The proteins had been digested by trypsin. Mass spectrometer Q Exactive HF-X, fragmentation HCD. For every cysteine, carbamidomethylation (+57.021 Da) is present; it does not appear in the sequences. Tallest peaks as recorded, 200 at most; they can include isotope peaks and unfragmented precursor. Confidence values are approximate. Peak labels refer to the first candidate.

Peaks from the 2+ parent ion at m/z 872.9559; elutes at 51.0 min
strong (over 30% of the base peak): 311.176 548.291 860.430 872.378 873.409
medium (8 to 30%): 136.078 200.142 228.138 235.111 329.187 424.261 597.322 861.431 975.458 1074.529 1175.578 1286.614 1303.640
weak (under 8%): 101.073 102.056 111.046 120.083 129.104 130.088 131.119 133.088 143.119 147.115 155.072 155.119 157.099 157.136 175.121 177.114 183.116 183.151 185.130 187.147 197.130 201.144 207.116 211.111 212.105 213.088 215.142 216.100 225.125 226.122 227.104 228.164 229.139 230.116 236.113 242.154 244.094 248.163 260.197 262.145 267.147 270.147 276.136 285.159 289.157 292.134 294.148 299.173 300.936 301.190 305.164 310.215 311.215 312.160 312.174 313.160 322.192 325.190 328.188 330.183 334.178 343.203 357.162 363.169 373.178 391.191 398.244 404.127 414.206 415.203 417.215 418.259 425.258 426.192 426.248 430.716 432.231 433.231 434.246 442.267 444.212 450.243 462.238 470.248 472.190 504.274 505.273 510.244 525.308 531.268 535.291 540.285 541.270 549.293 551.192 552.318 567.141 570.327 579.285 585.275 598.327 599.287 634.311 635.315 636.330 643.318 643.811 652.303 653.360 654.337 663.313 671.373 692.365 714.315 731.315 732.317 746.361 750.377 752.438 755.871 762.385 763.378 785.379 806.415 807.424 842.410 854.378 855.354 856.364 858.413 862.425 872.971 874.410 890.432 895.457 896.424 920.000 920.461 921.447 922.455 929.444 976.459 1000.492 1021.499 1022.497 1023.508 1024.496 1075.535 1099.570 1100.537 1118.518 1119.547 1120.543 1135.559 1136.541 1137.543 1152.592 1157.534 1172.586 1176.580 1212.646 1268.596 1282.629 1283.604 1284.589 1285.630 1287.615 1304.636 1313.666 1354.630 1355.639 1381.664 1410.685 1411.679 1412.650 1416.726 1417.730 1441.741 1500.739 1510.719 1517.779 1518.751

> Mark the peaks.
y(1) at 147.115; y(2) at 262.145; y(3) at 391.191; y(4) at 504.274; y(5) at 635.315; y(6) at 763.378; y(7) at 860.430; y(7)++ at 430.716; y(8) at 975.458; y(9) at 1074.529; y(10) at 1175.578; y(11) at 1303.640; y(12) at 1416.726; y(13) at 1517.779; b(2) at 228.138; b(3) at 329.187; b(4) at 442.267; b(5) at 570.327; y(1)-H2O at 129.104; y(1)-NH3 at 130.088; y(3)-H2O at 373.178; y(10)-H2O++ at 579.285; y(11)-H2O at 1285.630; y(11)-NH3 at 1286.614; y(11)-H2O++ at 643.318; y(11)-NH3++ at 643.811; y(13)-NH3 at 1500.739; b(2)-NH3 at 211.111; b(3)-H2O at 311.176; b(3)-NH3 at 312.160; b(4)-H2O at 424.261; b(5)-H2O at 552.318; b(7)-H2O at 752.438; a(2) at 200.142; a(3) at 301.190; internal LT-CO at 187.147; internal LT-H2O at 197.130; internal QT-H2O at 212.105; internal DP at 213.088; internal LT at 215.142; internal PQ at 226.122; internal QT at 230.116; internal IQ at 242.154; internal TIQ-H2O at 325.190; internal TIQ at 343.203; internal PQM at 357.162; internal QTVD at 444.212; internal PQMI at 470.248; internal DPQM at 472.190; imm(Q) at 101.073; imm(E) at 102.056; a(2) 13C at 201.144; b(2) 13C at 229.139; y(4) 13C at 505.273; y(7) 13C at 861.431; y(8) 13C at 976.459; y(9) 13C at 1075.535; y(10) 13C at 1176.580; y(11)-NH3 13C at 1287.615; y(11) 13C at 1304.636; y(12) 13C at 1417.730

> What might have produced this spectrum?
NLTIQTVDPQMIEDK (0.99)

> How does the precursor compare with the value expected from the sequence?
Since the calculated m/z is 872.9429, the error works out to +14.9 ppm.

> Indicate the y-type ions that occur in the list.
y1, y2, y3, y4, y5, y6, y7, y8, y9, y10, y11, y12 and y13.

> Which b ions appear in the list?
b2, b3, b4 and b5.